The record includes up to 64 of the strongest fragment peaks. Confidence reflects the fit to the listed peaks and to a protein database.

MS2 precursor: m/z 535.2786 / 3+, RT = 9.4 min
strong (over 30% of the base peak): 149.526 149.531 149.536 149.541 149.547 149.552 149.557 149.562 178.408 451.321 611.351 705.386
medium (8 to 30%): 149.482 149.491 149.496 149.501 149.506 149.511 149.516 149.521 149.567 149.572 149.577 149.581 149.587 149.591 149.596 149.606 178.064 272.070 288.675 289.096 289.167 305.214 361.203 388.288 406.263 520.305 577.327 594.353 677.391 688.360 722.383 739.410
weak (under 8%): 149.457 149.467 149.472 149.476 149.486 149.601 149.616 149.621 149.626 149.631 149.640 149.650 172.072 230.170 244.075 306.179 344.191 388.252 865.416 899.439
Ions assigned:
451.321,y1 +K[TMTpro]
611.351,y2 +C[Carbamidomethyl]
306.179,y2²⁺
739.410,y3 +Q
899.439,y4 +C[Carbamidomethyl]
406.263,b1 +[TMTpro]-T
520.305,b2 +N
577.327,b3 +G
705.386,b4 +Q
865.416,b5 +C[Carbamidomethyl]
722.383,y3-NH3
688.360,b4-NH3
677.391,a4
305.214,tag ion
Hits:
1. [TMTpro]-TNGQC[Carbamidomethyl]QC[Carbamidomethyl]K[TMTpro]: 99%
Modifications: a TMTpro tag on the N-terminus, carbamidomethylation on C5, carbamidomethylation on C7 and a TMTpro tag on K8; Precursor mass error: +2.3 ppm; Protein: Cadherin EGF LAG seven-pass G-type receptor 1 (CELSR1, Q9NYQ6); Organism: Homo sapiens; Neutral mass: 1602.814 Da; Residues whose order the peaks leave open: none

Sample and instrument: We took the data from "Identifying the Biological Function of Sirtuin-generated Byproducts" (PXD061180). Organism: Homo sapiens. The sample: strain: HCT116; material: cell lysate; extract: soluble fraction after 48-58 °C heat gradient; multiplexed treatments: water control, O-acetyl-ADP-ribose, ADP-ribose, nicotinamide, NAD, AMP (1 mM each). Proteins were subjected to digestion with trypsin. Fragmentation by HCD; spectra measured on Orbitrap Fusion Lumos.